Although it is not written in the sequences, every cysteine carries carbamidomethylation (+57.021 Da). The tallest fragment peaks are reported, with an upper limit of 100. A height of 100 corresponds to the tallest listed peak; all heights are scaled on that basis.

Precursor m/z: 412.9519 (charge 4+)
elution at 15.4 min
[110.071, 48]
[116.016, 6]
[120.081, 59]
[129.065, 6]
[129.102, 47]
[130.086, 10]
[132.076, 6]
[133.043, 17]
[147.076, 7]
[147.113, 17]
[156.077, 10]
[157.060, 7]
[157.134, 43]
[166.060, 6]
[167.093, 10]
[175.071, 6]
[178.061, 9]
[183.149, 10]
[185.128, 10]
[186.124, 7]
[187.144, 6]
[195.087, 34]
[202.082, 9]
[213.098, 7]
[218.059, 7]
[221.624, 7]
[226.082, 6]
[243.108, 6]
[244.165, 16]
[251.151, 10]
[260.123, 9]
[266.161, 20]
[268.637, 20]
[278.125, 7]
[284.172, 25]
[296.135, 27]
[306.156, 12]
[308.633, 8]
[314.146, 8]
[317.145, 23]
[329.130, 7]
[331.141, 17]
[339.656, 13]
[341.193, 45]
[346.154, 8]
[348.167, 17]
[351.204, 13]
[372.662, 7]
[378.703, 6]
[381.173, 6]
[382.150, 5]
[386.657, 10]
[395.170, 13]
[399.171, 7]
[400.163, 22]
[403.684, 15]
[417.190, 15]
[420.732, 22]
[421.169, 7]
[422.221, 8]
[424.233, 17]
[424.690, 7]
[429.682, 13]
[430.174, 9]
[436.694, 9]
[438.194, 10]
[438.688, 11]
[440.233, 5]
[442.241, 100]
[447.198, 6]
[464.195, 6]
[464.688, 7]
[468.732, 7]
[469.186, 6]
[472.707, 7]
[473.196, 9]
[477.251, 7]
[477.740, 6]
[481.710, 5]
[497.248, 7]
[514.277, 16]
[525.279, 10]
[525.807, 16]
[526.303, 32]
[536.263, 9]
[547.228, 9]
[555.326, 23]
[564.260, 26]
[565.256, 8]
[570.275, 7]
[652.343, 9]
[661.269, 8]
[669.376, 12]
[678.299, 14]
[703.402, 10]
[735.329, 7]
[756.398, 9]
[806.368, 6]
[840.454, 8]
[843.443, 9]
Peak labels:
442.241 y4
120.081 Imm-F
110.071 Imm-H
129.102 y1-H2O
341.193 y3
195.087 internal GH
296.135 internal TGH
564.260 b5
284.172 y2
555.326 y5
400.163 b4-NH3
266.161 y2-H2O
331.141 b6-NH3++
147.113 y1
133.043 a1
424.233 y4-H2O
403.684 b7++
417.190 b4
678.299 b6
339.656 b6++
395.170 b7-NH3++
669.376 y6
438.688 b8-NH3++
438.194 b8-H2O++
130.086 y1-NH3
167.093 internal GH-CO
202.082 internal SN
652.343 y6-NH3
756.398 y7
547.228 b5-NH3
536.263 a5
843.443 y8
346.154 b3
422.221 y8++
661.269 b6-NH3
157.060 internal SS-H2O
477.251 y9-H2O++
278.125 internal TGH-H2O
221.624 y4++
147.076 internal SS-CO
218.059 b2
186.124 internal GK
329.130 b3-NH3
806.368 b7
378.703 y7++
243.108 internal NQ
175.071 internal SS
477.740 y9-NH3++
447.198 b8++
481.710 b9-H2O++
Peptide: CGKAFNQSSNLTGHK
Assignment confidence: very strong, 99%
Elemental formula: C68H109N23O23S | Calculated mass: 1647.7787 Da | Share of listed intensity explained: 61% | Bonds covered: 13 of 14 | Neutral mass: 1647.778 Da | Stretches of unproven order: C1-G2

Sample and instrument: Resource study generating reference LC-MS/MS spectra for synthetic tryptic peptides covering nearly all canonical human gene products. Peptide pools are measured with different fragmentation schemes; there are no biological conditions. Sample conditions: run type: standard. Fragmentation technique: HCD. No biological sample was used; the peptides were synthesised.